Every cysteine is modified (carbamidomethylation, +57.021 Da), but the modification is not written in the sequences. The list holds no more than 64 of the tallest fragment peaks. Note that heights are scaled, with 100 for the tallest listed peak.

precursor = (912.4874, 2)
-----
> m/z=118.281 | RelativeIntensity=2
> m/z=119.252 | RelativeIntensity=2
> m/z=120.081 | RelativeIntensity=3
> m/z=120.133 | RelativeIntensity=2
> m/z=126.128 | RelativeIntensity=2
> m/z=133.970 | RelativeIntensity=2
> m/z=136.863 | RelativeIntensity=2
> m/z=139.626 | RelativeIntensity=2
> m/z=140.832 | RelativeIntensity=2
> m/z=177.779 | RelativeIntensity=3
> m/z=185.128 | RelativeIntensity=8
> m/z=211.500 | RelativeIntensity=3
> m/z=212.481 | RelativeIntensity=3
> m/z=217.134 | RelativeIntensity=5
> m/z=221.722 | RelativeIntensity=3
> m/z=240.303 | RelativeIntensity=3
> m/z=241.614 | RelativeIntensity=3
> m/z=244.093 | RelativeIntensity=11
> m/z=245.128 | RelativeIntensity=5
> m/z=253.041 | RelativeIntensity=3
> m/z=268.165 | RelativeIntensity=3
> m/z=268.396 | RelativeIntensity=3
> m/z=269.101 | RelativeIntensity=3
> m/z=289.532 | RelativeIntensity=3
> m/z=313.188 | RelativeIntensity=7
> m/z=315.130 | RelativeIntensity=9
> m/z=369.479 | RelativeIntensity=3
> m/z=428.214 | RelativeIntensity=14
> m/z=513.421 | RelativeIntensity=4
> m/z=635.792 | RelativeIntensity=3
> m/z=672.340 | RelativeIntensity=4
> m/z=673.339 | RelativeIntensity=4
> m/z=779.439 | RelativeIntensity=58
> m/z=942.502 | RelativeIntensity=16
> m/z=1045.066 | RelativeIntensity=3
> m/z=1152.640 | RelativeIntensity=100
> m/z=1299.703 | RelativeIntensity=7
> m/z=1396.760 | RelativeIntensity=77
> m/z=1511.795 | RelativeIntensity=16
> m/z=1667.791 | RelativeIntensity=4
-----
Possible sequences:
1) LAQDPFPLYPGEVLEK[Label:13C(6)15N(2)] | good
Mods: a heavy SILAC label on K16
Molecular formula: C80[13C]6H130N16[15N]2O25
Monoisotopic mass: 1822.9597 Da
Mass error: +0.3 ppm
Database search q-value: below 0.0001
Species: Homo sapiens
Observed mass: 1822.960 Da
Order not shown by the fragments: L1-A2, P7-L8, P10-K16
What each peak is:
-----
> m/z=118.281 | RelativeIntensity=2 | annotation=unassigned
> m/z=119.252 | RelativeIntensity=2 | annotation=unassigned
> m/z=120.081 | RelativeIntensity=3 | annotation=immonium F
> m/z=120.133 | RelativeIntensity=2 | annotation=unassigned
> m/z=126.128 | RelativeIntensity=2 | annotation=unassigned
> m/z=133.970 | RelativeIntensity=2 | annotation=unassigned
> m/z=136.863 | RelativeIntensity=2 | annotation=unassigned
> m/z=139.626 | RelativeIntensity=2 | annotation=unassigned
> m/z=140.832 | RelativeIntensity=2 | annotation=unassigned
> m/z=177.779 | RelativeIntensity=3 | annotation=unassigned
> m/z=185.128 | RelativeIntensity=8 | annotation=b2
> m/z=211.500 | RelativeIntensity=3 | annotation=unassigned
> m/z=212.481 | RelativeIntensity=3 | annotation=unassigned
> m/z=217.134 | RelativeIntensity=5 | annotation=int(PF-CO)
> m/z=221.722 | RelativeIntensity=3 | annotation=unassigned
> m/z=240.303 | RelativeIntensity=3 | annotation=unassigned
> m/z=241.614 | RelativeIntensity=3 | annotation=unassigned
> m/z=244.093 | RelativeIntensity=11 | annotation=int(QD)
> m/z=245.128 | RelativeIntensity=5 | annotation=int(PF)
> m/z=253.041 | RelativeIntensity=3 | annotation=unassigned
> m/z=268.165 | RelativeIntensity=3 | annotation=unassigned
> m/z=268.396 | RelativeIntensity=3 | annotation=unassigned
> m/z=269.101 | RelativeIntensity=3 | annotation=unassigned
> m/z=289.532 | RelativeIntensity=3 | annotation=unassigned
> m/z=313.188 | RelativeIntensity=7 | annotation=b3
> m/z=315.130 | RelativeIntensity=9 | annotation=int(AQD)
> m/z=369.479 | RelativeIntensity=3 | annotation=unassigned
> m/z=428.214 | RelativeIntensity=14 | annotation=b4
> m/z=513.421 | RelativeIntensity=4 | annotation=unassigned
> m/z=635.792 | RelativeIntensity=3 | annotation=unassigned
> m/z=672.340 | RelativeIntensity=4 | annotation=b6
> m/z=673.339 | RelativeIntensity=4 | annotation=unassigned
> m/z=779.439 | RelativeIntensity=58 | annotation=y7
> m/z=942.502 | RelativeIntensity=16 | annotation=y8
> m/z=1045.066 | RelativeIntensity=3 | annotation=unassigned
> m/z=1152.640 | RelativeIntensity=100 | annotation=y10
> m/z=1299.703 | RelativeIntensity=7 | annotation=y11
> m/z=1396.760 | RelativeIntensity=77 | annotation=y12
> m/z=1511.795 | RelativeIntensity=16 | annotation=y13
> m/z=1667.791 | RelativeIntensity=4 | annotation=unassigned
-----

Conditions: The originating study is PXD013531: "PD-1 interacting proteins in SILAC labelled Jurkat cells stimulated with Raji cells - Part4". The origin of the sample is Homo sapiens. Jurkat-PD-1-OST cells mixed with SILAC heavy (Lys8/Arg10) Raji cells plus SEE, lysed in n-dodecyl-β-maltoside, Strep-Tactin affinity purification, trypsin digestion; Orbitrap Fusion Lumos HCD data-dependent acquisition. Experimental condition: strain: Jurkat T cells with heavy-labelled Raji B cells; material: PD-1-OST affinity-purified complexes from cell lysate; extract: Strep-Tactin affinity purification. Digestion: trypsin. The spectra were recorded on Orbitrap Fusion Lumos. The peak lists were processed by MaxQuant, which moves fragments of known charge to their 1+ m/z.